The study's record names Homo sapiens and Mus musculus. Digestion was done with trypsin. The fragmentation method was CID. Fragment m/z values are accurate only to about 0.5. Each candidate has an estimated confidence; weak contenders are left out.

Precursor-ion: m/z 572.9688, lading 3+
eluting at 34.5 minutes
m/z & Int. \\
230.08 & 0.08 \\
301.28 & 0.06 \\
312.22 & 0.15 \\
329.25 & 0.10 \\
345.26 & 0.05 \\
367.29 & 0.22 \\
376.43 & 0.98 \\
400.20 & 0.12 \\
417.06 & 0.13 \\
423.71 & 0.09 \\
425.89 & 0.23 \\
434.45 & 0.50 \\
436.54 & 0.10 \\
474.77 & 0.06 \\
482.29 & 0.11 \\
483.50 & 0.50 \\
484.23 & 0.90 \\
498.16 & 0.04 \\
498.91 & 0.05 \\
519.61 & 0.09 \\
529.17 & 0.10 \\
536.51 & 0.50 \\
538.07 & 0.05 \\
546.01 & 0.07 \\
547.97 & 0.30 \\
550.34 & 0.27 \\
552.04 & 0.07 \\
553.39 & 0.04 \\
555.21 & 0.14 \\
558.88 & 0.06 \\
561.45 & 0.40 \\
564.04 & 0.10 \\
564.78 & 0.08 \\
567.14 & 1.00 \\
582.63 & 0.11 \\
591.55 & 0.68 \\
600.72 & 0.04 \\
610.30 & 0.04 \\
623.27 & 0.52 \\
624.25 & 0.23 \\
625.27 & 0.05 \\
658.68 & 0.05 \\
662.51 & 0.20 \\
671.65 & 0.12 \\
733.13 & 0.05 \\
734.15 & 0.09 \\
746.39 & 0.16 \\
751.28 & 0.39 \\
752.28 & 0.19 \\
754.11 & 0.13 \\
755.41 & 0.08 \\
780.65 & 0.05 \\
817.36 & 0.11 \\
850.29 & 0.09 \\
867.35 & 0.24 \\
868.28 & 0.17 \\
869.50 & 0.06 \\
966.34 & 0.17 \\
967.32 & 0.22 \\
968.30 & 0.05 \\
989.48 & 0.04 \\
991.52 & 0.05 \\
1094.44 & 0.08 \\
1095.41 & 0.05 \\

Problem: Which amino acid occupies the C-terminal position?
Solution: Lysine, i.e. K.

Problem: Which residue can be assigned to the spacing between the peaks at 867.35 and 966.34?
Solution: Subtraction gives 98.99, which matches the residue mass of valine (V) (99.07).

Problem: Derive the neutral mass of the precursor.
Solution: 1715.885 Da, the result of (m/z minus 1.00728) times 3.

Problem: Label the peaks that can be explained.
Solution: 536.51 [y2], 623.27 [y3], 312.22 [y3²⁺], 751.28 [y4], 850.29 [y5], 482.29 [y6²⁺], 610.30 [y8²⁺], 498.16 [b5], 867.35 [b8], 434.45 [b8²⁺], 966.34 [b9], 484.23 [b9²⁺], 1094.44 [b10], 547.97 [b10²⁺], 591.55 [b11²⁺], 671.65 [b12²⁺], 474.77 [b9-H2O²⁺], 662.51 [b12-H2O²⁺], 376.43 [y1 or y4²⁺], 567.14 [prec-H2O³⁺], 624.25 [y3 iso1], 752.28 [y4 iso1], 868.28 [b8 iso1], 1095.41 [b10 iso1]

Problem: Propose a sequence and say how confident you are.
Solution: NPSAQQQLVQSC(+57.02)K(+229.16) (prob. 99%)

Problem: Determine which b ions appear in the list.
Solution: b5, b8, b9, b10, b11 and b12.

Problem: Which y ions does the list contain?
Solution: y2, y3, y4, y5, y6 and y8.

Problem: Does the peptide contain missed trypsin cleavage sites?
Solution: The peptide contains none.